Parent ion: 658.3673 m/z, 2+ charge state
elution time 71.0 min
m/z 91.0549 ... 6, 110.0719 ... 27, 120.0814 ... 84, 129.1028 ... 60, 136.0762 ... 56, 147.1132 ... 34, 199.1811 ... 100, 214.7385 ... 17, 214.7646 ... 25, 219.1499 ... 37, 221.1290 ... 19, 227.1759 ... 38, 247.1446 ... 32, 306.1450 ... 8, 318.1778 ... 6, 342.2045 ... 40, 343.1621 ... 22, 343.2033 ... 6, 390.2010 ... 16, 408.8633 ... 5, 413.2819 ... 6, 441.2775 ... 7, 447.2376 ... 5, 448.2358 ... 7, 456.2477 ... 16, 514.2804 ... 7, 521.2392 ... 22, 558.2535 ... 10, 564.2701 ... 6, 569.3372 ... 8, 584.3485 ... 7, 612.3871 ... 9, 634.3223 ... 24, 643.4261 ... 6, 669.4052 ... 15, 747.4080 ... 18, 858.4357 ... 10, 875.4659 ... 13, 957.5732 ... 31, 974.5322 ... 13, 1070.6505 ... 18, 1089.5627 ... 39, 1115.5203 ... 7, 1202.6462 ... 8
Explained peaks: y1 +K at 147.1132; y3 +NE at 390.2010; y4 +M at 521.2392; y5 +L at 634.3223; y6 +I at 747.4080; y7 +Q at 875.4659; y8 +V at 974.5322; y9 +D at 1089.5627; y10 +I at 1202.6462; b2 +II at 227.1759; b3 +D at 342.2045; y1-H2O at 129.1028; y7-NH3 at 858.4357; a2 at 199.1811; int DVQ at 343.1621; int IDVQ at 456.2477
ID: IIDVQILMNEK
Certainty: 99%
PTMs: none | Monoisotopic mass: 1314.7217 Da | Bond coverage: 9 of 10 | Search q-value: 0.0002 | Taxon: Plasmodium falciparum | Order taken from the database: N9-E10

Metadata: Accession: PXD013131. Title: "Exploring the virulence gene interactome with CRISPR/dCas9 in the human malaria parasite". Organism: Plasmodium falciparum 3D7. The study identifies proteins associated with var virulence gene regulatory elements in Plasmodium falciparum by targeting a tagged, catalytically inactive Cas9 to var promoters or introns, cross-linking, and immunoprecipitating chromatin for label-free proteomics. A non-targeted dCas9 strain served as background control, with replicate immunoprecipitations per strain. Sample details: strain: 3D7. The digestion used trypsin. Instrument: Q Exactive HF-X; fragmentation: HCD.